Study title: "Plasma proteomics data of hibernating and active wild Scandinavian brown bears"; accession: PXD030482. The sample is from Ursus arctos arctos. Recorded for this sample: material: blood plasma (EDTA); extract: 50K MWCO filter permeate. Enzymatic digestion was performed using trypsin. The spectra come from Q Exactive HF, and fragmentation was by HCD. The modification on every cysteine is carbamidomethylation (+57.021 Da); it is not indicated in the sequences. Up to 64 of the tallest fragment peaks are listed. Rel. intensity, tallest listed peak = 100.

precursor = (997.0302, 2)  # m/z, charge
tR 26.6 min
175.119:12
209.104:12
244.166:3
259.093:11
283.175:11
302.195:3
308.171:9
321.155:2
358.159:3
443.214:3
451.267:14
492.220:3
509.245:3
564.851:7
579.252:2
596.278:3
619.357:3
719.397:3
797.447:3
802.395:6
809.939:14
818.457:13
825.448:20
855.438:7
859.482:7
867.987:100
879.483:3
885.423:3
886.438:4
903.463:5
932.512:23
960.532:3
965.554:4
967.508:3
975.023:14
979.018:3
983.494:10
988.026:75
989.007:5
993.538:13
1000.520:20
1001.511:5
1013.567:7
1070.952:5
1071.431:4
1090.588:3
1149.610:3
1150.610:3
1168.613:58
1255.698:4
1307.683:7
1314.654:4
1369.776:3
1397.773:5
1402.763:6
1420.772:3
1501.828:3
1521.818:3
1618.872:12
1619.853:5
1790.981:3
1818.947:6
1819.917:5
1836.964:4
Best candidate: EEVPTLRPAPPPISGGGYR
ID confidence: 99%
Share of listed intensity explained: 71%
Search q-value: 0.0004
Stretches of unproven order: P4-T5, L6-R7, P8-A9, P11-I13, G15-Y18
Identified fragments:
175.119:12 y_1
209.104:12 n/a
244.166:3 n/a
259.093:11 b_2
283.175:11 n/a
302.195:3 n/a
308.171:9 n/a
321.155:2 y_2-NH3
358.159:3 b_3
443.214:3 n/a
451.267:14 n/a
492.220:3 y_5-NH3
509.245:3 y_5
564.851:7 n/a
579.252:2 y_6-NH3
596.278:3 y_6
619.357:3 n/a
719.397:3 y_14++
797.447:3 a_7
802.395:6 n/a
809.939:14 y_16-NH3++
818.457:13 y_16++
825.448:20 b_7
855.438:7 n/a
859.482:7 y_17-NH3++
867.987:100 y_17++
879.483:3 n/a
885.423:3 n/a
886.438:4 y_9-NH3
903.463:5 y_9
932.512:23 y_18++
960.532:3 n/a
965.554:4 n/a
967.508:3 n/a
975.023:14 n/a
979.018:3 n/a
983.494:10 y_10-NH3
988.026:75 precursor-H2O++
989.007:5 n/a
993.538:13 b_9
1000.520:20 y_10
1001.511:5 n/a
1013.567:7 n/a
1070.952:5 n/a
1071.431:4 n/a
1090.588:3 b_10
1149.610:3 n/a
1150.610:3 y_12-H2O
1168.613:58 y_12
1255.698:4 n/a
1307.683:7 y_13-NH3
1314.654:4 n/a
1369.776:3 n/a
1397.773:5 b_13
1402.763:6 n/a
1420.772:3 y_14-NH3
1501.828:3 n/a
1521.818:3 y_15-NH3
1618.872:12 y_16-NH3
1619.853:5 n/a
1790.981:3 n/a
1818.947:6 b_18
1819.917:5 n/a
1836.964:4 n/a